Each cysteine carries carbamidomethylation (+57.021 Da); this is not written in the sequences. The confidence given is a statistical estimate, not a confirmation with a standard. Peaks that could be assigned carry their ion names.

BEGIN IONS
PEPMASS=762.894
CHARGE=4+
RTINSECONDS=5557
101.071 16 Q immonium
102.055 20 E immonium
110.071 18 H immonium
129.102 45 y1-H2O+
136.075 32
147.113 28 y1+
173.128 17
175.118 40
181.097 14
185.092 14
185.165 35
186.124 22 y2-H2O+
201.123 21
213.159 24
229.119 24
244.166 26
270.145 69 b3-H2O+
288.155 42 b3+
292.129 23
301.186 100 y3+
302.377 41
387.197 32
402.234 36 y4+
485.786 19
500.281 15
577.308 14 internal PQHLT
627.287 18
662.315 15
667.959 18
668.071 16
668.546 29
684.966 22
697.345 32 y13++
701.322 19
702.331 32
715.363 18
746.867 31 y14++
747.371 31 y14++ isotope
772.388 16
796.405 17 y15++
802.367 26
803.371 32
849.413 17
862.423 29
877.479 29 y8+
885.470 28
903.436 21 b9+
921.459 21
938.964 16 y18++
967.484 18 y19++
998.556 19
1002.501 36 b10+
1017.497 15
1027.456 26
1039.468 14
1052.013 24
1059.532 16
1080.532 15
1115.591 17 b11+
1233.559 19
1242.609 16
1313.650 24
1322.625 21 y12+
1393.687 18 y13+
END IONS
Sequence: SSLLGDSKDVLGPSTVVANSDEPQHLTPGK
Estimated confidence: probable
Not ruled out: none in contention
Calculated monoisotopic mass: 3047.5411 Da
Explained intensity: 43%
Cleavages seen: 13 of 29
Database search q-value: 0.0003
Protein: Oxysterol-binding protein-related protein 8 (Osbpl8, B9EJ86)
Location: 13-42
Observed mass: 3047.547 Da
Order not fixed by the main ion series: S1-L3, L4-D9, P13-T15, N19-E22, P23-L26, P28-G29

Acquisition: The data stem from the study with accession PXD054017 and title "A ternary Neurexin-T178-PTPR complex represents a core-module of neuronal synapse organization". The study's record names Mus musculus and Rattus norvegicus. Recorded for this sample: material: brain membrane fraction; treatment: none (input membranes); method: Q Exactive HF-X, HCD top25. Digestion of the proteins employed trypsin. The spectra were recorded with HCD fragmentation.